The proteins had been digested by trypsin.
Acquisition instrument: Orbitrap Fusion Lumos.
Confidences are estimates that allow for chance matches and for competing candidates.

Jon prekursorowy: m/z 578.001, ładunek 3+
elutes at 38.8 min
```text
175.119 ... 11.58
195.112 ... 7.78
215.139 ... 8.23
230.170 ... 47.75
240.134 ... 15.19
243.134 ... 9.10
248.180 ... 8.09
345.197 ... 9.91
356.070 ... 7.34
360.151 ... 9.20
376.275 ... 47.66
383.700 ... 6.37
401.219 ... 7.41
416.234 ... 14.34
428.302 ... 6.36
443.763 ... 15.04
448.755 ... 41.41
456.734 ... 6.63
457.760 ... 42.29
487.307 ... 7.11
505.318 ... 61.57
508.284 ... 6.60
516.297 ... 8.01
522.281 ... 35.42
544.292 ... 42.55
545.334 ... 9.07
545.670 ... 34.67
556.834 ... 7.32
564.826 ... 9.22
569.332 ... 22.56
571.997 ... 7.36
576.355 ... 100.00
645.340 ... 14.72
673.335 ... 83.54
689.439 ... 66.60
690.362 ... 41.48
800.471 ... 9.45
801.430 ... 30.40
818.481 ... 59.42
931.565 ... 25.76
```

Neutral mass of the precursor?
Neutral mass = 3 × (m/z − 1.00728) = 1730.981 Da.

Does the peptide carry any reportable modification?
Yes, it has a TMT 6/10/11-plex tag on K5 and a TMT 6/10/11-plex tag on K11.

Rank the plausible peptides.
DAQEK[TMT6plex]LELAEK[TMT6plex] (confident, 99%)

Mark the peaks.
| m/z | ion |
|---|---|
| 215.139 | internal LE-28 |
| 230.170 | intact tag |
| 243.134 | internal LE |
| 376.275 | y1 |
| 401.219 | b5(2+) |
| 448.755 | b6-18(2+) |
| 457.760 | b6(2+) |
| 487.307 | y2-18 |
| 505.318 | y2 |
| 522.281 | b7(2+) |
| 571.997 | precursor-18(3+) |
| 576.355 | y3 |
| 689.439 | y4 |
| 800.471 | y5-18 |
| 801.430 | b5 |
| 818.481 | y5 |
| 931.565 | y6 |